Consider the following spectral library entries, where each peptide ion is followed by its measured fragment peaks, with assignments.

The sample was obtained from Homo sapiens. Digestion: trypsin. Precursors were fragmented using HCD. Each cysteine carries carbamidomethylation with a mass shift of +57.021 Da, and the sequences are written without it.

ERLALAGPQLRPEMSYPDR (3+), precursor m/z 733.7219
• 101.07(17) <imm. Q>
• 103.02(9)
• 110.07(37)
• 112.09(7) <imm. R-NH3>
• 115.09(9)
• 120.08(23)
• 121.03(3)
• 129.07(7) <int(AG)>
• 129.10(10)
• 134.99(14)
• 136.08(16) <imm. Y>
• 141.10(8)
• 143.12(7)
• 153.00(3)
• 155.08(7) <int(GP)>
• 157.10(14)
• 158.09(8) <y1-NH3>
• 169.10(7)
• 173.13(3)
• 175.12(100) <y1>
• 176.02(8)
• 178.05(31)
• 179.02(3)
• 185.09(10) <int(PD-CO)>
• 191.12(3) <b3-H2O^2+>
• 194.03(3)
• 203.02(4)
• 203.57(19)
• 203.57(55)
• 203.57(3)
• 210.03(19)
• 211.14(3)
• 212.04(10)
• 213.09(3) <int(PD)>
• 221.13(4)
• 224.10(8)
• 226.12(7) <int(PQ)>
• 240.10(9)
• 242.11(10)
• 269.13(10) <b2-NH3>
• 286.15(9) <b2>
• 305.05(6)
• 327.20(8)
• 355.20(6)
• 370.17(15) <y3-NH3>
• 583.36(3) <b5>
• 603.36(8) <b11^2+>
• 637.30(3) <y5>
• 654.40(3) <b6>
• 690.70(19) <y18^3+>
• 711.42(9) <b7>
• 717.41(3)
• 728.05(13) <prec-NH3^3+>
• 745.39(23)
• 768.34(7) <y6>
• 773.38(6) <y13^2+>
• 808.90(8) <y14^2+>
• 841.44(3)
• 865.44(6) <y15^2+>
• 900.96(3) <y16^2+>
• 906.98(11) <b16^2+>
• 957.50(15) <y17^2+>
• 994.43(22) <y8>
• 1013.02(50) <b18^2+>
Match confidence: 0.99

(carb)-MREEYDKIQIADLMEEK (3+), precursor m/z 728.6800
• 175.12(31)
• 183.15(8)
• 195.11(20)
• 197.13(7)
• 204.13(7)
• 226.12(29)
• 242.15(20) <int(IQ)>
• 258.14(43) <y2-H2O>
• 259.09(7) <int(EE)>
• 261.09(7) <int(ME)>
• 276.15(28) <y2>
• 285.16(9)
• 296.12(17)
• 303.20(54)
• 314.13(67)
• 387.19(35) <y3-H2O>
• 399.22(38)
• 405.20(11) <y3>
• 411.19(8)
• 416.29(19)
• 427.22(100)
• 498.29(19)
• 524.27(8)
• 526.29(39)
• 536.23(10) <y4>
• 537.24(28)
• 544.22(25)
• 545.75(22) <b8-H2O^2+>
• 546.25(29) <b8-NH3^2+>
• 547.32(7)
• 554.76(10) <b8^2+>
• 583.31(8)
• 588.79(7)
• 589.24(30) <b4>
• 610.28(9) <b9-NH3^2+>
• 649.32(26) <y5>
• 652.82(7)
• 653.33(7)
• 702.38(19)
• 703.37(10)
• 752.31(19) <b5>
• 757.46(58)
• 764.35(21) <y6>
• 768.36(20) <b12^2+>
• 824.33(17)
• 835.39(47) <y7>
• 841.35(8)
• 849.29(10)
• 850.31(42) <b6-NH3>
• 867.33(89) <b6>
• 869.32(10)
• 884.36(21)
• 948.47(23) <y8>
• 952.42(8)
• 971.55(9)
• 974.50(10)
• 978.39(8) <b7-NH3>
• 995.42(29) <b7>
• 1009.32(20)
• 1058.52(10) <y9-H2O>
• 1059.50(28) <y9-NH3>
• 1063.49(7)
• 1076.52(18) <y9>
• 1106.46(8)
Match confidence: 0.99

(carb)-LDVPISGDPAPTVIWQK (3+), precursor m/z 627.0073
• 105.40(5)
• 118.54(5)
• 128.82(4)
• 129.10(23) <a1>
• 147.11(8) <y1>
• 157.10(21) <b1>
• 166.73(6)
• 169.10(6) <int(PA)>
• 177.73(5)
• 183.15(35) <int(PI-CO)>
• 201.12(5) <int(IS)>
• 211.15(18) <int(PI)>
• 229.12(9)
• 233.17(6)
• 239.14(4)
• 258.14(8) <y2-NH3>
• 261.16(7)
• 272.13(53) <b2>
• 287.48(5)
• 298.18(17) <int(PIS)>
• 343.20(20) <a3>
• 352.10(5)
• 371.20(17) <b3>
• 411.26(5) <int(PTVI)>
• 435.76(5)
• 436.26(38) <y7^2+>
• 455.54(5)
• 461.25(15) <y3>
• 470.23(48) <int(PISGD)>
• 567.27(6)
• 574.34(9) <y4>
• 591.88(5)
• 629.60(4)
• 638.32(12)
• 644.17(5)
• 673.40(7) <y5>
• 680.90(21)
• 681.40(25)
• 754.91(100) <y14^2+>
• 768.46(22)
• 770.57(5)
• 774.46(8) <y6>
• 783.92(5)
• 788.04(6)
• 804.95(7)
• 810.96(5)
• 811.47(8)
• 860.77(5)
• 869.52(8)
• 871.51(53) <y7>
• 908.11(4)
• 935.47(7)
• 992.57(6)
• 993.56(6)
• 1021.45(4)
• 1039.60(34) <y9>
• 1206.61(5) <b12>
• 1215.43(5)
• 1298.69(17) <y12>
• 1299.67(9)
• 1331.24(4)
• 1454.94(5)
• 1484.58(4)
• 1555.68(4)
Match confidence: 0.99

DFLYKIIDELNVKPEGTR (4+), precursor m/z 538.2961
• 101.07(6)
• 102.06(10) <imm. E>
• 110.07(5)
• 120.08(50) <imm. F>
• 129.10(75)
• 130.06(5)
• 136.08(36) <imm. Y>
• 137.12(8)
• 143.12(5)
• 147.11(7)
• 167.05(18)
• 173.13(5)
• 175.09(8)
• 175.12(7) <y1>
• 183.15(6)
• 185.13(6)
• 199.18(16) <int(II-CO)>
• 201.12(28) <int(ID-CO)>
• 225.11(5)
• 227.17(6) <int(II)>
• 228.13(5) <int(LN)>
• 229.12(14) <int(ID)>
• 233.16(5)
• 235.11(100) <a2>
• 239.10(8)
• 245.07(5)
• 249.16(15)
• 263.10(28) <b2>
• 292.16(11) <int(YK)>
• 299.06(63)
• 301.06(39)
• 313.15(6)
• 333.19(5) <y3>
• 344.19(5) <y6^2+>
• 359.03(6)
• 360.03(6)
• 361.03(5)
• 376.19(6) <b3>
• 405.25(6) <int(LYK)>
• 415.03(7)
• 416.04(20)
• 417.03(16)
• 450.75(11) <y8^2+>
• 473.28(6)
• 504.11(13)
• 505.11(13)
• 506.10(5)
• 507.29(12) <y9^2+>
• 518.33(6) <int(LYKI)>
• 539.93(6)
• 559.28(44) <y5>
• 571.81(10) <y10^2+>
• 592.33(14) <y15^3+>
• 629.32(24) <y11^2+>
• 630.02(14) <y16^3+>
• 630.35(21) <y16^3+ iso1>
• 643.38(6)
• 685.86(26) <y12^2+>
• 692.91(7)
• 742.41(34) <y13^2+>
• 780.43(8) <b6>
• 786.44(5) <y7>
• 806.45(12) <y14^2+>
• 900.48(7) <y8>
Match confidence: 0.99

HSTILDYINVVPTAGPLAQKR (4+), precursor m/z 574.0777
• 110.07(7) <imm. H>
• 111.96(6)
• 119.05(6)
• 120.08(12)
• 136.08(55) <imm. Y>
• 155.08(7) <int(GP)>
• 168.77(6)
• 171.11(9) <int(PT-CO)>
• 183.06(5)
• 186.13(32) <int(NV-CO)>
• 196.44(6)
• 199.11(7) <int(PT)>
• 214.12(41) <int(NV)>
• 214.94(6)
• 215.04(6)
• 225.10(6) <b2>
• 228.14(12) <int(IN)>
• 246.98(6)
• 348.86(9)
• 348.90(8)
• 439.24(11) <b4>
• 447.86(29)
• 450.11(7)
• 452.63(9)
• 469.05(8)
• 502.32(9) <y4>
• 519.81(67) <y10^2+>
• 595.78(9)
• 649.33(11)
• 667.35(94) <b6>
• 712.45(15) <y6>
• 769.48(43) <y7>
• 799.87(10)
• 802.43(13)
• 830.42(100) <b7>
• 840.52(50) <y8>
• 944.51(10)
• 1038.61(82) <y10>
• 1057.55(29) <b9>
• 2324.77(13)
Match confidence: 0.99